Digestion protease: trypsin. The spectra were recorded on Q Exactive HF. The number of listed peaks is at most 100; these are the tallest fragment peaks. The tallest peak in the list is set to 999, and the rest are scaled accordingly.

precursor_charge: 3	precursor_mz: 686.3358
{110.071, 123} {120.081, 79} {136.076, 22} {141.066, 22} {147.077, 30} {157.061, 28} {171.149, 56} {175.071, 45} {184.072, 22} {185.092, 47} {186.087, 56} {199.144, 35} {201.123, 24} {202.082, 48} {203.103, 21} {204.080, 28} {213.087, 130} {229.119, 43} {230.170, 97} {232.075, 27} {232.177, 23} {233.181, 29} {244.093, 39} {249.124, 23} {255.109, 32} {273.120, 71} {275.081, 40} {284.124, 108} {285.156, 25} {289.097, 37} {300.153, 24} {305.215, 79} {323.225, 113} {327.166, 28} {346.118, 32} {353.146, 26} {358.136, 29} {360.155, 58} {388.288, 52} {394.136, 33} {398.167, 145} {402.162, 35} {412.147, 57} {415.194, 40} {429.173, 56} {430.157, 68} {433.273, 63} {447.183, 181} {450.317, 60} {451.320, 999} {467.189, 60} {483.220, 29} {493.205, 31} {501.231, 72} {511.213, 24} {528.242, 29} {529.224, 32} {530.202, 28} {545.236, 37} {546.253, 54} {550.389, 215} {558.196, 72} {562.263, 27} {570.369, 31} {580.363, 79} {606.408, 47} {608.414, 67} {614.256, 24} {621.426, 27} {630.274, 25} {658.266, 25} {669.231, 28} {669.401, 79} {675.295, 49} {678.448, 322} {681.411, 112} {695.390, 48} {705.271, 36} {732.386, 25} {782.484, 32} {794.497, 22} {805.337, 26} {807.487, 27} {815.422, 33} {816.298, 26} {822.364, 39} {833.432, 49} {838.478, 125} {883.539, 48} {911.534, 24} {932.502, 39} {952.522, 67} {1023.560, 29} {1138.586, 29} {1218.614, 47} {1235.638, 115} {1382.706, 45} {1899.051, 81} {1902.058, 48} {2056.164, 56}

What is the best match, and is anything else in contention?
{"SSSNAVEFPDANC[Carbamidomethyl]AGVK[TMTpro]": 0.95}

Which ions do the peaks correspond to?
- imm F, 120.081
- a2, 147.077
- b2-H2O, 157.061
- b2, 175.071
- internal SN-H2O, 184.072
- internal PD-CO, 185.092
- internal NA, 186.087
- internal VE-CO, 201.123
- internal SN, 202.082
- internal C[Carbamidomethyl]A-CO, 204.080
- internal PD, 213.087
- internal VE, 229.119
- internal C[Carbamidomethyl]A, 232.075
- b3-H2O, 244.093
- internal SNA-H2O, 255.109
- internal SNA, 273.120
- internal NC[Carbamidomethyl], 275.081
- internal PDA, 284.124
- internal NAV, 285.156
- internal C[Carbamidomethyl]AG, 289.097
- internal AVE, 300.153
- cleaved tag, 305.215
- internal ANC[Carbamidomethyl], 346.118
- b4-H2O, 358.136
- internal FPD, 360.155
- internal PDAN, 398.167
- b5-H2O, 429.173
- b5-NH3, 430.157
- b5, 447.183
- y1, 451.320
- b6-H2O, 528.242
- b6-NH3, 529.224
- b6, 546.253
- y2, 550.389
- internal PDANC[Carbamidomethyl], 558.196
- b7-NH3, 658.266
- b7, 675.295
- y4, 678.448
- b8-NH3, 805.337
- b8, 822.364
- y5, 838.478
- y6, 952.522
- y7, 1023.560
- y8, 1138.586
- y9-NH3, 1218.614
- y9, 1235.638
- y10, 1382.706